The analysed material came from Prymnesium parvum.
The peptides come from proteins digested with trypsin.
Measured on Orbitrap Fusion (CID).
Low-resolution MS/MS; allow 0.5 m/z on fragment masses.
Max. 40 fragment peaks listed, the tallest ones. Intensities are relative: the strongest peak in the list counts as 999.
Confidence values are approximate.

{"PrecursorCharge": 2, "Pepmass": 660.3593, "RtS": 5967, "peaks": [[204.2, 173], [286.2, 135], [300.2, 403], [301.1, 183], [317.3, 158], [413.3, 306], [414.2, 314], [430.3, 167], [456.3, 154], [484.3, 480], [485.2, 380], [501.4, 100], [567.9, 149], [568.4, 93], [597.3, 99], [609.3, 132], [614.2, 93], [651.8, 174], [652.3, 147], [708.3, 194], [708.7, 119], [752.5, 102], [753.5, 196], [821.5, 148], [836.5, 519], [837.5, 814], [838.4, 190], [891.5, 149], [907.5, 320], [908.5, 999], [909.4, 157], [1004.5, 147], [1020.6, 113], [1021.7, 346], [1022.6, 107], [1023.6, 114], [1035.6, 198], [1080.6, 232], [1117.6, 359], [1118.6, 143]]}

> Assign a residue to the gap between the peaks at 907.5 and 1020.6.
Difference 113.1, in line with leucine or isoleucine (L/I) (residue mass 113.1).

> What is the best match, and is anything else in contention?
DALLAGDYALLGK
Match probability: 99%

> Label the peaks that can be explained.
ion	m/z
y2	204.2
y3	317.3
y4	430.3
y5	501.4
y8	836.5
y9	907.5
y10	1020.6
b3	300.2
b4	413.3
b5	484.3
a5	456.3

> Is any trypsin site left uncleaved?
Missed cleavages: none.

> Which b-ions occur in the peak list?
b3, b4 and b5.

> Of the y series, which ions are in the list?
y2, y3, y4, y5, y8, y9 and y10.